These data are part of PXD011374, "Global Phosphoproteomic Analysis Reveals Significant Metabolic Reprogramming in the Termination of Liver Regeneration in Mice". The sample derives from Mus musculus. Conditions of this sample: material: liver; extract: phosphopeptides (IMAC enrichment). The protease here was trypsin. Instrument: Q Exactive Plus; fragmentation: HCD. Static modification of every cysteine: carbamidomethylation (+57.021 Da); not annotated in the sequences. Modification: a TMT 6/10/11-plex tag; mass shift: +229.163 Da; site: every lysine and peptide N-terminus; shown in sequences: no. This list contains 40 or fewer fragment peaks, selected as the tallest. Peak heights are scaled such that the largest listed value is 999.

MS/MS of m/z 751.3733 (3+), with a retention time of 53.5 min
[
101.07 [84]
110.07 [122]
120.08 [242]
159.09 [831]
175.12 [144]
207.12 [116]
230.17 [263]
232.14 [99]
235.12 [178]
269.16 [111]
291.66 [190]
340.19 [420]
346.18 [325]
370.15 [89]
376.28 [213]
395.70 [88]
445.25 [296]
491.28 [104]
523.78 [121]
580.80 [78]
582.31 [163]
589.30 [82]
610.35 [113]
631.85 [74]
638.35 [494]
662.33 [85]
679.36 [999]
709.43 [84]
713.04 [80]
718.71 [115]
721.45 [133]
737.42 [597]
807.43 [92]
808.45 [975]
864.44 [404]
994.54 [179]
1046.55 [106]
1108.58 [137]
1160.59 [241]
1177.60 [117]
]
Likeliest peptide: FGGFVAWNS[Phospho]LGQPHVNGR
Estimated probability: 99%
PTMs: phosphorylation on S9
Molecular formula: C97[13C]4H148N28[15N]O28P
Monoisotopic mass: 2251.0891 Da
Mass error: +4.0 ppm
Share of listed intensity explained: 90%
Bonds covered: 13 of 17
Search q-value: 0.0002
Organism: Mus musculus
Measured neutral mass: 2251.098 Da
Order not shown by the fragments: F1-G3, S9-L10, G11-Q12
Assigned peaks: 101.07 [imm(Q)] | 110.07 [imm(H)] | 120.08 [imm(F)] | 159.09 [imm(W)] | 175.12 [y1] | 207.12 [int PH-CO] | 230.17 [tag ion] | 232.14 [y2] | 235.12 [int PH] | 291.66 [y5++] | 340.19 [y6++] | 346.18 [y3] | 395.70 [y7-NH3++] | 445.25 [y4] | 491.28 [b3] | 523.78 [y10-H3PO4++] | 580.80 [y11-H3PO4++] | 582.31 [y5] | 610.35 [a4] | 638.35 [b4] | 662.33 [y6-NH3] | 679.36 [y6] | 718.71 [precursor-H3PO4+++] | 737.42 [b5] | 808.45 [b6] | 864.44 [y8] | 994.54 [b7] | 1046.55 [y10-H3PO4] | 1108.58 [b8] | 1160.59 [y11-H3PO4] | 1177.60 [b9-H3PO4]